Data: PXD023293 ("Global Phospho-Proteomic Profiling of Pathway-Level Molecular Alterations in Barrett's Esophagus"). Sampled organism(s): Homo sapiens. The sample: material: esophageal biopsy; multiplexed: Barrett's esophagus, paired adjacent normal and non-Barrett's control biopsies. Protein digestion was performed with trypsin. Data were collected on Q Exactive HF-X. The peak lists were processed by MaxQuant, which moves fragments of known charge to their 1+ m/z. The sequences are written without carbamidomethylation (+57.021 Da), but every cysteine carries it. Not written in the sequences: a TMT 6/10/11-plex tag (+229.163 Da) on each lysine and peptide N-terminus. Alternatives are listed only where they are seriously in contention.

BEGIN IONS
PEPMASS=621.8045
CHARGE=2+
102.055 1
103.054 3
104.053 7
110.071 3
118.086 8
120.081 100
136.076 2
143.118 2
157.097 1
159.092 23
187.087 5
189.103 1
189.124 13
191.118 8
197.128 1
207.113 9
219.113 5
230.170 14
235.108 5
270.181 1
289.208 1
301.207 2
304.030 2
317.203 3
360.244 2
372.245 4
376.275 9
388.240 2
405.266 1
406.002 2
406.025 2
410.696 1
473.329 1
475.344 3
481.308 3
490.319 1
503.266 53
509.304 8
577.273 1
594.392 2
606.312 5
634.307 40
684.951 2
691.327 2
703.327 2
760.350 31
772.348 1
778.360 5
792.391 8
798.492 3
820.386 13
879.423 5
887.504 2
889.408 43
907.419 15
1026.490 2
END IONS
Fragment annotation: 118.086 (y(1) +V); 189.124 (y(2) +A); 317.203 (b(1) +S); 388.240 (b(2) +A); 503.266 (b(3) +D); 634.307 (b(4) +M); 820.386 (b(5) +W); 907.419 (b(6) +S); 889.408 (b(6)-H2O); 289.208 (a(1)); 360.244 (a(2)); 606.312 (a(4)); 792.391 (a(5)); 879.423 (a(6)); 191.118 (internal FA-CO); 207.113 (internal SF-CO); 219.113 (internal FA); 235.108 (internal SF); 104.053 (imm(M)); 120.081 (imm(F)); 159.092 (imm(W)); 230.170 (tag ion)
Top candidate: SADMWSFAV (0.99)
Mods: only the fixed ones | Calculated monoisotopic mass: 1241.5953 Da | Precursor mass error: -0.7 ppm | Organism: Homo sapiens | Measured neutral mass: 1241.594 Da | Specificity: one end was not made by the enzyme | Residues the ladder does not order: none